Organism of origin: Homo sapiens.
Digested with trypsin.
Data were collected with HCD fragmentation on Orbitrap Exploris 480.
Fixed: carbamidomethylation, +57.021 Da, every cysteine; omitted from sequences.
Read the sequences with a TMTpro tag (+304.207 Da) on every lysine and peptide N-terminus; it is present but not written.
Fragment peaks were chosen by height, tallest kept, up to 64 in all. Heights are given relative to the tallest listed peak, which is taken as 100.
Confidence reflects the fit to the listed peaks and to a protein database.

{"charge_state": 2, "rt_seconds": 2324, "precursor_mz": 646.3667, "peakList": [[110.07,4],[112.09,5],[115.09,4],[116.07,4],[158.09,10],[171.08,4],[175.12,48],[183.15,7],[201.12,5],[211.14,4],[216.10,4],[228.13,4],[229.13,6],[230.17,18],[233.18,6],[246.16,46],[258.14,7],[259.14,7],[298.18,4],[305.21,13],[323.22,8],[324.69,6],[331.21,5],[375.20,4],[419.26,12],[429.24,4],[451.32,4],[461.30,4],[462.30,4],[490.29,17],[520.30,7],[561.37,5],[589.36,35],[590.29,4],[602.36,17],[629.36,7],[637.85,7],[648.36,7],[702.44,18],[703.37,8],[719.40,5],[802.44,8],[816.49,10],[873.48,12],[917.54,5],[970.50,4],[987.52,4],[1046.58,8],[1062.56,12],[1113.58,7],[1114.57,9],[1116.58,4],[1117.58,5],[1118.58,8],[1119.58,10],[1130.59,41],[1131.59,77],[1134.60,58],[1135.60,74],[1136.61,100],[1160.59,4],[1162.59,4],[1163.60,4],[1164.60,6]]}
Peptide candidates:
1. NAVLNTEAR [99%]
Elemental formula: C48[13C]7H95N15[15N]2O18
Error: -2.2 ppm
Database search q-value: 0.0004
Precursor neutral mass: 1290.719 Da
Order taken from the database: none
What each peak is:
- 175.12: y(1)
- 246.16: y(2)
- 375.20: y(3)
- 590.29: y(5)
- 703.37: y(6)
- 802.44: y(7)
- 873.48: y(8)
- 419.26: b(1)
- 490.29: b(2)
- 589.36: b(3)
- 702.44: b(4)
- 816.49: b(5)
- 917.54: b(6)
- 1046.58: b(7)
- 158.09: y(1)-17
- 229.13: y(2)-17
- 462.30: a(2)
- 561.37: a(3)
- 637.85: precursor-17^2+
- 112.09: Imm-R-17
- 305.21: whole tag